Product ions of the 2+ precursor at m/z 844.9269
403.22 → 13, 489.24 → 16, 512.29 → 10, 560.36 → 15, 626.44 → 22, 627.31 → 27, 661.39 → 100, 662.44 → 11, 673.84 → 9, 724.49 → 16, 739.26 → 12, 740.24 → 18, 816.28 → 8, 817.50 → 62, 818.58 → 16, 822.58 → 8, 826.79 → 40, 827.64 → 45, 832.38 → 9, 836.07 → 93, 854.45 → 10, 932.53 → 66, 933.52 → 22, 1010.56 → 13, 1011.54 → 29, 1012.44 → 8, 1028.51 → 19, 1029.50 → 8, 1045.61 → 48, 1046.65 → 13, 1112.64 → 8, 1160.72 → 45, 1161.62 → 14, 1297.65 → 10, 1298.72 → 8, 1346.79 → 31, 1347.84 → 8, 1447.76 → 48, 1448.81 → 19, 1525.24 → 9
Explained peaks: 489.24: y4, 560.36: y5, 661.39: y6, 817.50: y8, 932.53: y9, 1045.61: y10, 1160.72: y11, 1346.79: y12, 673.84: y12^2, 1447.76: y13, 724.49: y13^2, 1028.51: b9, 512.29: b4-NH3, 626.44: b5-H2O, 627.31: b5-NH3, 854.45: b7-H2O, 1010.56: b9-H2O, 1011.54: b9-NH3, 1112.64: b10-NH3, 1297.65: b12-H2O, 836.07: precursor-H2O^2, 662.44: y6 M+1, 818.58: y8 M+1, 933.52: y9 M+1, 1012.44: b9-NH3 M+1, 1029.50: b9 M+1, 1046.65: y10 M+1, 1161.62: y11 M+1, 1347.84: y12 M+1, 1448.81: y13 M+1
Top candidate: QITWDLDGVTADQVK (99%)
Elemental formula: C74H117N19O26
Precursor error: -1.5 ppm
Matched intensity: 83%
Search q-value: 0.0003
Protein: Triosephosphate isomerase (tpiA, A0A1M6EEZ5)
Protein's organism: Butyrivibrio fibrisolvens
Stretches of unproven order: Q1-I2, G8-V9, D12-K15

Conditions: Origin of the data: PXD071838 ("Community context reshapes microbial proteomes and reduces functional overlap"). Enzyme: trypsin. Note that fragmentation was by CID. Low-resolution MS/MS; allow 0.5 m/z on fragment masses.